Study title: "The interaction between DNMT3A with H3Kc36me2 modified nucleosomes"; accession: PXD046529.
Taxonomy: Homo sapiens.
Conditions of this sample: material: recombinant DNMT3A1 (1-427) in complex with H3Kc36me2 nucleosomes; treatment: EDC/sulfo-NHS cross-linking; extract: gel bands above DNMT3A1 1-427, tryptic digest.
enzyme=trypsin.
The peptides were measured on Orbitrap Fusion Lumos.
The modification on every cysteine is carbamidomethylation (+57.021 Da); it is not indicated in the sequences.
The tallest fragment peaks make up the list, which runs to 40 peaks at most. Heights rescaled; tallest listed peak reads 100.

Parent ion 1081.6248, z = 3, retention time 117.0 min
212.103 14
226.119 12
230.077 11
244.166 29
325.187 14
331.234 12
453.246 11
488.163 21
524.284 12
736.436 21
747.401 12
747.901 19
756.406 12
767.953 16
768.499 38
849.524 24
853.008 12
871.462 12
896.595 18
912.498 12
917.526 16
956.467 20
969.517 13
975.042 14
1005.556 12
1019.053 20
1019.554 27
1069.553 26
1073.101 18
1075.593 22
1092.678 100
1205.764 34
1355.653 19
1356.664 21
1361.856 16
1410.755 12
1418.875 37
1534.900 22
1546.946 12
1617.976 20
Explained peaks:
- 896.60: y8
- 230.08: b2 +ND
- 488.16: b4 +EE
- 956.47: b8
- 1069.55: b9 +L
Top candidate: NDEELNKLLGGVTIAQGGVLPNIQAVLLPKK at M+1
Probability: 0.60
Not ruled out: nothing close
Observed mass: 3241.853 Da (M+1 peak)